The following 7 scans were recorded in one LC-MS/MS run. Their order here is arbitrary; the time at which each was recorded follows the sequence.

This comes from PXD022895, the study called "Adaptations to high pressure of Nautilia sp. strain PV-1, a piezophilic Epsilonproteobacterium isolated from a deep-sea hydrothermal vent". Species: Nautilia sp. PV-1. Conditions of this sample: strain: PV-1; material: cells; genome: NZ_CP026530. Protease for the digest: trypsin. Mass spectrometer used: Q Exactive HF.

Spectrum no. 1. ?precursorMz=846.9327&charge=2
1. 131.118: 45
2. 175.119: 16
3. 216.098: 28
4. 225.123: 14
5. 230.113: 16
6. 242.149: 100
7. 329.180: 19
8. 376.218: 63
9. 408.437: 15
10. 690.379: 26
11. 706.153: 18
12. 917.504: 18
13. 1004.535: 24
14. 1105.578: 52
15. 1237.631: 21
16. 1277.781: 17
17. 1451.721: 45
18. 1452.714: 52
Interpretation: LQSQMTSNINSITQK - secure
Peak assignments: 216.098 = internal QS | 225.123 = b2-NH3 | 230.113 = internal TQ | 242.149 = b2 | 329.180 = b3 | 376.218 = y3 | 690.379 = y6 | 917.504 = y8 | 1004.535 = y9 | 1105.578 = y10 | 1451.721 = y13 | 1452.714 = y13 iso1
Recorded at 73.5 min

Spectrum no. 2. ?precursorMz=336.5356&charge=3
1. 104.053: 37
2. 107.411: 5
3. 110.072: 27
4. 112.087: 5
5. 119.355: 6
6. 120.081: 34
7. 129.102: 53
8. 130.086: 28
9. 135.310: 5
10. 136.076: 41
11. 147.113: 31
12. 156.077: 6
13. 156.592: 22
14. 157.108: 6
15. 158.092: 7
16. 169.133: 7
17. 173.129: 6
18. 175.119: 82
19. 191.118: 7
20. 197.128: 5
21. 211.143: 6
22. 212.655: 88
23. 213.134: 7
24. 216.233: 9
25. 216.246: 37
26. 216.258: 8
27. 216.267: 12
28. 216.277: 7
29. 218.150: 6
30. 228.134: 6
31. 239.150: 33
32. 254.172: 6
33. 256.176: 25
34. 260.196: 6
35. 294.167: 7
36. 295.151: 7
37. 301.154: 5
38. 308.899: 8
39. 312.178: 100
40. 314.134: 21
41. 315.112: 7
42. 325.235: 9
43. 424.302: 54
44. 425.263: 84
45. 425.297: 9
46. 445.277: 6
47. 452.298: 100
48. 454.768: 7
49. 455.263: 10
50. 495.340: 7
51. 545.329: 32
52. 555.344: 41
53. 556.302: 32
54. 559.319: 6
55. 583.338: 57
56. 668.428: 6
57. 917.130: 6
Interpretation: VRPVMIHR - secure
Peak assignments: 104.053 = M immonium | 110.072 = H immonium | 112.087 = R-NH3 immonium | 120.081 = b2-NH3++ | 156.592 = y2++ | 157.108 = y1-H2O | 158.092 = y1-NH3 | 169.133 = internal PV-CO | 175.119 = y1 | 197.128 = internal PV | 213.134 = y3++ | 239.150 = b2-NH3 | 256.176 = b2 | 294.167 = y2-H2O | 295.151 = y2-NH3 | 312.178 = y2 | 325.235 = a3 | 424.302 = a4 | 425.263 = y3 | 452.298 = b4 | 454.768 = y7++ | 555.344 = a5 | 556.302 = y4 | 583.338 = b5
Recorded at 37.7 min

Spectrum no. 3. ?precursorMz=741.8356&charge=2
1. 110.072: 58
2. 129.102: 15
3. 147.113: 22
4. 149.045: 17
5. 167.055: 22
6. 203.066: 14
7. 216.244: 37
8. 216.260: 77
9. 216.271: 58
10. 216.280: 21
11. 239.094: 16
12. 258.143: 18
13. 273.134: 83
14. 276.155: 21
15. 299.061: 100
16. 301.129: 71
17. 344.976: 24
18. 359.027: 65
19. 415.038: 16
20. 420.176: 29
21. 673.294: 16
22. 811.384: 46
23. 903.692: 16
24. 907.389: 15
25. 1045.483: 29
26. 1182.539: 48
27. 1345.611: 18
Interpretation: HYHSFSYGIDEK - secure
Peak assignments: 110.072 = H immonium | 129.102 = y1-H2O | 147.113 = y1 | 258.143 = y2-H2O | 273.134 = a2 | 276.155 = y2 | 301.129 = b2 | 420.176 = b3-H2O | 811.384 = y7 | 1045.483 = y9 | 1182.539 = y10 | 1345.611 = y11
Recorded at 53.3 min

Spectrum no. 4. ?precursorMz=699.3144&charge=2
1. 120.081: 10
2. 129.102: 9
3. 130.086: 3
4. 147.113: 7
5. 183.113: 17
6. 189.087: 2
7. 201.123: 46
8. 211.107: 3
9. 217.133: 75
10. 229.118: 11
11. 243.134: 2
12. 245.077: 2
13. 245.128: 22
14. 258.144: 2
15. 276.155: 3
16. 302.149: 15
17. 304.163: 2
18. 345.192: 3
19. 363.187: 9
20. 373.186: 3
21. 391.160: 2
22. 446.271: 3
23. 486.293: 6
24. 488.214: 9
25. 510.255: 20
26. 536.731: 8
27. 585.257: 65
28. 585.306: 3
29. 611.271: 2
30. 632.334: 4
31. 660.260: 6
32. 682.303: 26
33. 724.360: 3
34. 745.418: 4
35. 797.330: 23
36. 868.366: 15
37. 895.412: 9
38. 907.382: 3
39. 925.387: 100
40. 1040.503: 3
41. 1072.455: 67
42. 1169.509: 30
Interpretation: EVPFGADGDFSEK - secure
Peak assignments: 120.081 = F immonium | 129.102 = y1-H2O | 130.086 = y1-NH3 | 147.113 = y1 | 201.123 = a2 | 211.107 = b2-H2O | 217.133 = internal PF-CO | 229.118 = b2 | 245.128 = internal PF | 258.144 = y2-H2O | 276.155 = y2 | 302.149 = internal PFG | 363.187 = y3 | 373.186 = internal PFGA | 391.160 = internal FGAD | 488.214 = internal PFGAD | 510.255 = y4 | 536.731 = y10++ | 585.257 = y11++ | 682.303 = y6 | 797.330 = y7 | 868.366 = y8 | 907.382 = y9-H2O | 925.387 = y9 | 1072.455 = y10 | 1169.509 = y11
Recorded at 88.1 min

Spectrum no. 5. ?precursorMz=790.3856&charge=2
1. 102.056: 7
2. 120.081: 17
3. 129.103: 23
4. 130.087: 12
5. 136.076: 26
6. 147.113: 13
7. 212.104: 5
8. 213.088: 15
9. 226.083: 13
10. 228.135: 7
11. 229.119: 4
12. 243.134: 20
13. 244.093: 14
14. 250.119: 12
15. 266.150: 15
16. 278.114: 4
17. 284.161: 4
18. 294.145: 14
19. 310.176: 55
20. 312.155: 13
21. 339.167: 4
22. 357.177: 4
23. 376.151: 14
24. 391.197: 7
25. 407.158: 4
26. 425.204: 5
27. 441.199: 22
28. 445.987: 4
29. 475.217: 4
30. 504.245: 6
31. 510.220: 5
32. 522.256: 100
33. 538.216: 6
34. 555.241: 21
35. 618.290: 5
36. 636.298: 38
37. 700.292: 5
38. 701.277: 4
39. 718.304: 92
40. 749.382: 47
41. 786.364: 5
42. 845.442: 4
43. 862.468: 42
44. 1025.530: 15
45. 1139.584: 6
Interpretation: (pyro)-QSLENYLLNPDYK - secure
Peak assignments: 102.056 = E immonium | 129.103 = y1-H2O | 130.087 = y1-NH3 | 136.076 = Y immonium | 147.113 = y1 | 212.104 = internal NP | 213.088 = internal PD | 226.083 = internal EN-H2O | 228.135 = internal LN | 243.134 = internal LE | 244.093 = internal EN | 250.119 = internal NY-CO | 278.114 = internal NY | 284.161 = a3 | 294.145 = b3-H2O | 310.176 = y2 | 312.155 = b3 | 339.167 = internal LEN-H2O | 357.177 = internal LEN | 376.151 = internal PDY | 391.197 = internal NYL | 407.158 = internal ENY | 425.204 = y3 | 441.199 = b4 | 504.245 = y4-H2O | 522.256 = y4 | 538.216 = b5-NH3 | 555.241 = b5 | 618.290 = y5-H2O | 636.298 = y5 | 700.292 = b6-H2O | 701.277 = b6-NH3 | 718.304 = b6 | 749.382 = y6 | 845.442 = y7-NH3 | 862.468 = y7 | 1025.530 = y8 | 1139.584 = y9
Recorded at 138.2 min

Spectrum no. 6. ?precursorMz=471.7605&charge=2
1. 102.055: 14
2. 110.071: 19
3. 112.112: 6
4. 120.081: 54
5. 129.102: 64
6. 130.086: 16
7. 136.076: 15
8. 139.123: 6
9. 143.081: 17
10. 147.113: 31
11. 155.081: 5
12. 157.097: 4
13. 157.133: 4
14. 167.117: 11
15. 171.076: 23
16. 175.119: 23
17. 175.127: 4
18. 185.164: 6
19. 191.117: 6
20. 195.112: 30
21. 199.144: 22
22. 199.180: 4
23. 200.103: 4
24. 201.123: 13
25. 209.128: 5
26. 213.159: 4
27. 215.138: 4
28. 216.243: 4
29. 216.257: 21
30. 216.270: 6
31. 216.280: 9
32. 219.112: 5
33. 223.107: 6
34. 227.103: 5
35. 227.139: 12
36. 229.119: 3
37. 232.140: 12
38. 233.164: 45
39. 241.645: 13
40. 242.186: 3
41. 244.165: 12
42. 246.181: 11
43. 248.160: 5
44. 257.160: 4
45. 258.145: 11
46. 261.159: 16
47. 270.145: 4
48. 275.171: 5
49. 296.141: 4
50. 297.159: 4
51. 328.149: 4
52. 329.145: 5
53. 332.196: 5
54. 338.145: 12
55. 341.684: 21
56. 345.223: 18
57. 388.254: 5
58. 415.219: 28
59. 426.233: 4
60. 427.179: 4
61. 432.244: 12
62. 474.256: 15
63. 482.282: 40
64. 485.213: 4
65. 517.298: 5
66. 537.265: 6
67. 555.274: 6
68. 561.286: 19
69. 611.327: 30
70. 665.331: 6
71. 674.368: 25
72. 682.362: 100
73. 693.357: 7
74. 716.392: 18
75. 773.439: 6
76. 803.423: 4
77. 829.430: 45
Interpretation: IFAEHIGR - secure
Peak assignments: 102.055 = E immonium | 110.071 = H immonium | 120.081 = F immonium | 175.119 = y1 | 191.117 = internal FA-CO | 219.112 = internal FA | 232.140 = y2 | 233.164 = a2 | 241.645 = y4++ | 261.159 = b2 | 297.159 = y5-H2O++ | 332.196 = b3 | 338.145 = internal AEH | 341.684 = y6++ | 345.223 = y3 | 415.219 = y7++ | 482.282 = y4 | 485.213 = internal FAEH | 611.327 = y5 | 665.331 = y6-NH3 | 682.362 = y6 | 829.430 = y7
Recorded at 51.5 min

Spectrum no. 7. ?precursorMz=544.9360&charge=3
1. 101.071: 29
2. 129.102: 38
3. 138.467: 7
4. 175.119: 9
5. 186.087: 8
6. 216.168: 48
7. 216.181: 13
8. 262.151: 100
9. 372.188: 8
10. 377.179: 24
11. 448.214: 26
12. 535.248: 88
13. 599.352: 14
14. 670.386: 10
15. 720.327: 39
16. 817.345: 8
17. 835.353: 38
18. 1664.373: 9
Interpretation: VKATQAAQDGQSADSR - secure
Peak assignments: 101.071 = Q immonium | 175.119 = y1 | 186.087 = internal GQ | 262.151 = y2 | 372.188 = internal ATQA | 377.179 = y3 | 448.214 = y4 | 535.248 = y5 | 599.352 = b6 | 670.386 = b7 | 720.327 = y7 | 817.345 = y8-H2O | 835.353 = y8
Recorded at 23.7 min